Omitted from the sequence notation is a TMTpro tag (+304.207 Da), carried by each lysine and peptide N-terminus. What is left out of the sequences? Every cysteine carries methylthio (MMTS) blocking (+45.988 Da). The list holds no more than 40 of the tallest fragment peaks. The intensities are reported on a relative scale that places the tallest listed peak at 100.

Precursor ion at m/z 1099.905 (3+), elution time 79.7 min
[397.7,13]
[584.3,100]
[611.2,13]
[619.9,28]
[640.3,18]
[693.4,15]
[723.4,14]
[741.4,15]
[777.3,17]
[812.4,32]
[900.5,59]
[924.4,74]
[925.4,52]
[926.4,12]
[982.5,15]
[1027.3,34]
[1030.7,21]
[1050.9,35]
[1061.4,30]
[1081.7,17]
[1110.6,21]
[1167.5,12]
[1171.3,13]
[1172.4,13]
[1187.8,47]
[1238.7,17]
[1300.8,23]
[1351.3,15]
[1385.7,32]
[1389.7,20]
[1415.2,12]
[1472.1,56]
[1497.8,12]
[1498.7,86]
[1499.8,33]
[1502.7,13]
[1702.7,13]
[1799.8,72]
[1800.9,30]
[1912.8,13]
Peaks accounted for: 924.4: y8; 1061.4: y9 +H; 1389.7: y12 +SLQ; 1502.7: y13 +L; 1702.7: y15 +AE; 1799.8: y16 +P; 900.5: y16 2+; 1912.8: y17 +L; 1030.7: y18 2+ +F; 640.3: b3 +TYA; 741.4: b4 +T; 812.4: b5 +A; 982.5: b7 +LG; 1110.6: b8 +Q; 1167.5: b9 +G; 584.3: b9 2+; 1238.7: b10 +A; 619.9: b10 2+; 1385.7: b11 +F; 693.4: b11 2+; 1498.7: b12 +L; 1187.8: b20 2+; 1300.8: b22 2+ +PE; 1351.3: b23 2+ +T; 1415.2: b24 2+ +Q; 1472.1: b25 2+ +I; 1027.3: b26 3+ +H; 1050.9: b27 3+ +A; 723.4: b4-H2O; 1499.8: b12 isotope; 1800.9: y16 isotope
Candidates, best first:
- TYATALGQGAFLPAELSLQHPETQIHAE, 99%
Modifications: only the fixed ones
Chemical formula: C142[13C]7H230N36[15N]2O46
Bond coverage: 20 of 27
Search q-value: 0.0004
Protein's organism: Homo sapiens
Measured neutral mass: 3296.693 Da
Order taken from the database: T1-A3, L6-G7, A14-E15, S17-Q19, P21-E22

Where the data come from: Species of origin: Homo sapiens. Sample conditions: strain: neuroblastoma cell line expressing inducible ALK-BirA*; material: cells; extract: streptavidin pull-down of biotinylated proteins. Proteolytic enzyme: trypsin. The measurements used Orbitrap Fusion Lumos as the mass spectrometer and CID for fragmentation. Expect fragment mass errors of up to 0.5 m/z.